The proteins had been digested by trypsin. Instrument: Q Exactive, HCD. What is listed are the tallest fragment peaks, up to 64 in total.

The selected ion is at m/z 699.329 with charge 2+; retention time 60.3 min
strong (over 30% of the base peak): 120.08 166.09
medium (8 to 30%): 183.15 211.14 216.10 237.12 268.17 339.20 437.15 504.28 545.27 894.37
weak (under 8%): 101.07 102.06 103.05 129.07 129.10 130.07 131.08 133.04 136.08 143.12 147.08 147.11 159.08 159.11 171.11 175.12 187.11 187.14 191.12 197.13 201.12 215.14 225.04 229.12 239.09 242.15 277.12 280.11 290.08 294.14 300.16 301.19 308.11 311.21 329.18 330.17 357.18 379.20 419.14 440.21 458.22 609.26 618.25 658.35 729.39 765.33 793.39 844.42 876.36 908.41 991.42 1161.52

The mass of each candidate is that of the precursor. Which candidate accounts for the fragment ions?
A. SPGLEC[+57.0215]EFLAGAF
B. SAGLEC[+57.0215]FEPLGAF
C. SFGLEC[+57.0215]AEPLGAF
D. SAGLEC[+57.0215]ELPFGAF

SAGLEC[+57.0215]FEPLGAF, labeled B. Compare the matched b and y ions: 4 for A, 13 for B, 8 for C and 9 for D.

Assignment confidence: 99%
Fragment assignments: 101.07 [internal AG-CO]; 102.06 [immonium E]; 120.08 [immonium F]; 129.07 [internal AG]; 131.08 [a(2)]; 133.04 [immonium C(cam)]; 143.12 [internal GL-CO]; 159.08 [b(2)]; 166.09 [y(1)]; 171.11 [internal GL]; 183.15 [internal PL-CO]; 211.14 [internal PL]; 216.10 [b(3)]; 237.12 [y(2)]; 242.15 [internal AGL]; 268.17 [internal PLG]; 277.12 [internal FE]; 280.11 [internal C[+57.0215]F-CO]; 290.08 [internal EC[+57.0215]]; 294.14 [y(3)]; 300.16 [internal GLE]; 301.19 [a(4)]; 308.11 [internal C[+57.0215]F]; 329.18 [b(4)]; 339.20 [internal PLGA]; 419.14 [internal EC[+57.0215]F-H2O]; 437.15 [internal EC[+57.0215]F]; 440.21 [b(5)-H2O]; 458.22 [b(5)]; 504.28 [y(5)]; 618.25 [b(6)]; 765.33 [b(7)]; 876.36 [b(8)-H2O]; 894.37 [b(8)]; 991.42 [b(9)]; 1161.52 [b(11)]